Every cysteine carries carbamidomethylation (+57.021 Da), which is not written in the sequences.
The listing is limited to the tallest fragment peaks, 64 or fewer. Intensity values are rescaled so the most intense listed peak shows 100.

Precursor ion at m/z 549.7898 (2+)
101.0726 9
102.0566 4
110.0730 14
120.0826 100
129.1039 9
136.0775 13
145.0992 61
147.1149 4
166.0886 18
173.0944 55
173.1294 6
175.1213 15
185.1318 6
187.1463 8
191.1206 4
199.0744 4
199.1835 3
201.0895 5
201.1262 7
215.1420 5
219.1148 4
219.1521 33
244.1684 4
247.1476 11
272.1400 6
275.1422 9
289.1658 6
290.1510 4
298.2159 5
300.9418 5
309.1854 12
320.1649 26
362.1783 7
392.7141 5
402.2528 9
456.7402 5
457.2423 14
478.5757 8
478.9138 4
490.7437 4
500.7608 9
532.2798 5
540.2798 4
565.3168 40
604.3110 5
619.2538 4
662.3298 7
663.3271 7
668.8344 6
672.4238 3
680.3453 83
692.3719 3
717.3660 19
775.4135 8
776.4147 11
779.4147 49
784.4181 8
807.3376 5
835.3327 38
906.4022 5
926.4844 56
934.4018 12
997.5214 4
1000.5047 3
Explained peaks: 120.0826 [immonium F], 136.0775 [immonium Y], 145.0992 [a(2)], 173.0944 [b(2)], 175.1213 [y(1)], 191.1206 [int AF-28], 219.1148 [int AF], 219.1521 [int FV-28], 247.1476 [int FV], 272.1400 [y(2)-17], 289.1658 [y(2)], 320.1649 [b(3)], 362.1783 [int FVD], 402.2528 [y(3)], 565.3168 [y(4)], 662.3298 [y(5)-18], 680.3453 [y(5)], 779.4147 [y(6)], 926.4844 [y(7)], 997.5214 [y(8)]
Interpretation: TAFVDYLNR
Reliability: 0.99
Mods: none
Chemical formula: C50H75N13O15
Calculated monoisotopic mass: 1097.5506 Da
Explained intensity: 64%
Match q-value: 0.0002
Protein match: M3 family oligoendopeptidase (RAK27_06750, A0AAW9JS55)
Order not shown by the fragments: none

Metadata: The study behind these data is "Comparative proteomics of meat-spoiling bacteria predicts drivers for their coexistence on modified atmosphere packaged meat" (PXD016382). Sample conditions: material: bacterial cells; medium: meat simulation medium; time: exponential growth phase. Digestion: trypsin. Spectra from Q Exactive HF-X, fragmentation method HCD.